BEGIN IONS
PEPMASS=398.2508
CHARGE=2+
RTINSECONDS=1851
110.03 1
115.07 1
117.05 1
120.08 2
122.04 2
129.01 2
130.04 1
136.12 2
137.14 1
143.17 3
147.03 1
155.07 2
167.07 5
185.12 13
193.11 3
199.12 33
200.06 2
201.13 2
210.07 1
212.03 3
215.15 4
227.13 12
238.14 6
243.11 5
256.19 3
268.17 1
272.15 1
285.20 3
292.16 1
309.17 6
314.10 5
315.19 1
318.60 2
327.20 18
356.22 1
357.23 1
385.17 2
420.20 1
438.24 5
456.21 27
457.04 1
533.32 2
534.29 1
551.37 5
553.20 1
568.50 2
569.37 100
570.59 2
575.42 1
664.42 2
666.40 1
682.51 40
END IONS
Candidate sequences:
* ILLEAAR[Label:13C(6)15N(4)] | 65%
* ILIEAAR[Label:13C(6)15N(4)] | 30%
I/L variants: identical fragment masses.
Precursor neutral mass: 794.487 Da
Fragment matches (first sequence):
- y1, 185.12
- y2, 256.19
- y3, 327.20
- y4, 456.21
- y5, 569.37
- y5²⁺, 285.20
- y6, 682.51
- b2, 227.13
- y1-H2O, 167.07
- y2-H2O, 238.14
- y3-H2O, 309.17
- y4-H2O, 438.24
- y5-H2O, 551.37
- y6-H2O, 664.42
- a2, 199.12
- y4 M+1, 457.04

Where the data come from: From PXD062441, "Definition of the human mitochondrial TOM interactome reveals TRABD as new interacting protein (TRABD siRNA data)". The material is from Homo sapiens. The sample: strain: HEK293 Flp-In T-REx; material: whole cell lysate; medium: SILAC DMEM high glucose with 10% dialyzed FBS; time: 72 h after siRNA transfection; silac mix: TRABD siRNA versus non-targeting siRNA. Digestion was done with trypsin. Note that the data were acquired on Orbitrap Ascend with HCD fragmentation. Fragments were measured at unit resolution, so match them within 0.5 m/z.